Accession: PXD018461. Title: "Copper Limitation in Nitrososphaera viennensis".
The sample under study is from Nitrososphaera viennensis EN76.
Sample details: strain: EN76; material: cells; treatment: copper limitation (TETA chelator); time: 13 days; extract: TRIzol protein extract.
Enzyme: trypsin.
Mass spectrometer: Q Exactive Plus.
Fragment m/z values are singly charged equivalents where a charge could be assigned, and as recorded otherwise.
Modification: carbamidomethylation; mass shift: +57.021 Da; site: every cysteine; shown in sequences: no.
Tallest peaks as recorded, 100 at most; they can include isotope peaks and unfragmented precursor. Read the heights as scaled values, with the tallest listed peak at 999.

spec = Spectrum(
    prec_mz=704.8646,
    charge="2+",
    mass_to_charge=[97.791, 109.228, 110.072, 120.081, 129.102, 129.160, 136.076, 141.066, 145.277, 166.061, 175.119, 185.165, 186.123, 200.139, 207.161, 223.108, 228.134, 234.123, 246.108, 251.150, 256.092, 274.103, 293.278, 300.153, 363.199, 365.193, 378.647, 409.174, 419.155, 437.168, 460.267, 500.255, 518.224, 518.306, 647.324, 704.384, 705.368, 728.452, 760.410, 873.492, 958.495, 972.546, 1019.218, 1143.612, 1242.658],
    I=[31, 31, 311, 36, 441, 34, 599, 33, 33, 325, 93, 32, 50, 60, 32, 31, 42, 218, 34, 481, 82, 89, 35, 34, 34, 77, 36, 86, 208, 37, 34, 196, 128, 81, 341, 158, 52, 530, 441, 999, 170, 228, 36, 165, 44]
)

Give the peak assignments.
175.119 [y1 +R]; 363.199 [y3 +TS]; 500.255 [y4 +H]; 647.324 [y5 +F]; 760.410 [y6 +L]; 873.492 [y7 +L]; 274.103 [b3 +EGS]; 437.168 [b4 +Y]; 256.092 [b3-18]; 419.155 [b4-18]; 518.224 [b5-18]; 246.108 [a3]; 110.072 [immonium H]; 120.081 [immonium F]; 136.076 [immonium Y]

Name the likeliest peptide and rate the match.
EGSYVLLFHTSR
Confidence: firm

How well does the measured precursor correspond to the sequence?
m/z calculated: 704.8646. Resulting error: 0.0 ppm.

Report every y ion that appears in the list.
y1, y3, y4, y5, y6 and y7.

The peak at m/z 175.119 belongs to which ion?
The peak at m/z 175.119 is assigned to y1, which represents the last residue (R), charge 1+.

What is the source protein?
Putative tRNA methyltransferase complex GCD14 subunit (NVIE_025600, A0A060HNW9), residues 5 to 16.